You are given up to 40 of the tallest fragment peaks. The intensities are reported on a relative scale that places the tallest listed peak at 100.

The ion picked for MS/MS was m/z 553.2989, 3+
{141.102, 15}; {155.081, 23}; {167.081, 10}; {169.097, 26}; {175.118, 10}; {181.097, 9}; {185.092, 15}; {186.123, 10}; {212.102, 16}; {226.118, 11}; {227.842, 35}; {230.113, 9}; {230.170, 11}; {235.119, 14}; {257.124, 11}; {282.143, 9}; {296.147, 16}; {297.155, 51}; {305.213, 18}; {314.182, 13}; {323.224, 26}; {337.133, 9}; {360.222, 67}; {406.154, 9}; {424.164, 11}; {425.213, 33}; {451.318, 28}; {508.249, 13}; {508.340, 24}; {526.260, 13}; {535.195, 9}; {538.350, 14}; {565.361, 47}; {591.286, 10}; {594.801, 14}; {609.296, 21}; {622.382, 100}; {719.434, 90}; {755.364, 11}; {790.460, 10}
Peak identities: 451.318 is y1+ +K(tmtpro) | 508.340 is y2+ +G | 565.361 is y3+ +G | 622.382 is y4+ +G | 719.434 is y5+ +P | 360.222 is y5++ | 185.092 is b2+ +(ac)-AA | 282.143 is b3+ +P | 609.296 is b6+ +AQQ | 167.081 is b2-H2O+ | 591.286 is b6-H2O+ | 141.102 is internal-AP-CO | 155.081 is internal-PG | 169.097 is internal-AP | 212.102 is internal-PGG | 226.118 is internal-QP | 230.113 is internal-QT | 257.124 is internal-QQ | 297.155 is internal-PAQ | 425.213 is internal-PAQQ | 526.260 is internal-PAQQT | 305.213 is whole tag
Sequence: (ac)-AAPAQQTTQPGGGK(tmtpro), probability 99%
Mods: acetylation on the N-terminus and a TMTpro tag on K14; Theoretical neutral mass: 1656.8756 Da; Explained intensity: 73%; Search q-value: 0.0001; Protein: THUMP domain-containing protein 1 (THUMPD1, Q9NXG2); Species: Homo sapiens; Stretches of unproven order: A1-A2, A4-Q6, T7-Q9

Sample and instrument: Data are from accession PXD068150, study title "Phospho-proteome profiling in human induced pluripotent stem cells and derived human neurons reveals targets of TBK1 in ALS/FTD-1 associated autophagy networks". The sample originates from Homo sapiens. The proteins underwent trypsin digestion. The experiment used HCD for fragmentation.